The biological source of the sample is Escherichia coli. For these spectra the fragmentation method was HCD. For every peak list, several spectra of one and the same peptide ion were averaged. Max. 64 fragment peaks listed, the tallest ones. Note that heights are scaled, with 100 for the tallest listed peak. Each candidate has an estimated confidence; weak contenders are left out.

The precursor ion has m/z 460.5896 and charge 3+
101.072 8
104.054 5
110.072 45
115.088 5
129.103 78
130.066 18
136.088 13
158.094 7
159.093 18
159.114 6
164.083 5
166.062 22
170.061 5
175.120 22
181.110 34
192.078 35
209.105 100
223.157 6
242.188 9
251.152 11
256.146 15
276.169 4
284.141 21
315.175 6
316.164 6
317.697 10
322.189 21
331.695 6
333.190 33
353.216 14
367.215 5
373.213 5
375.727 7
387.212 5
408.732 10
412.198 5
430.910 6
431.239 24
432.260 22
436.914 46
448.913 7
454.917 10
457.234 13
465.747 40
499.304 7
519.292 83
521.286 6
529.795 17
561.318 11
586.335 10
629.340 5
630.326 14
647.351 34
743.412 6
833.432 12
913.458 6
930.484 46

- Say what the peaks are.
  175.120 = y1 | 276.169 = y2 | 333.190 = y3 | 432.260 = y4 | 519.292 = y5 | 647.351 = y6 | 833.432 = y7 | 930.484 = y8 | 465.747 = y8 2+ | 529.795 = y9 2+ | 586.335 = y10 2+ | 436.914 = y11 3+ | 209.105 = b2 | 322.189 = b3 | 367.215 = b6 2+ | 431.239 = b7 2+ | 158.094 = y1-NH3 | 315.175 = y3-H2O | 316.164 = y3-NH3 | 629.340 = y6-H2O | 630.326 = y6-NH3 | 913.458 = y8-NH3 | 457.234 = y8-NH3 2+ | 521.286 = y9-NH3 2+ | 181.110 = a2 | 454.917 = p-NH3 3+ | 223.157 = internal HL-CO | 242.188 = internal LK | 251.152 = internal HL | 256.146 = internal PW-CO | 284.141 = internal PW | 412.198 = internal PWQ | 101.072 = Imm-Q | 110.072 = Imm-H | 159.093 = Imm-W

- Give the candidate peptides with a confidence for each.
  AHLKPWQSVGTR (99%)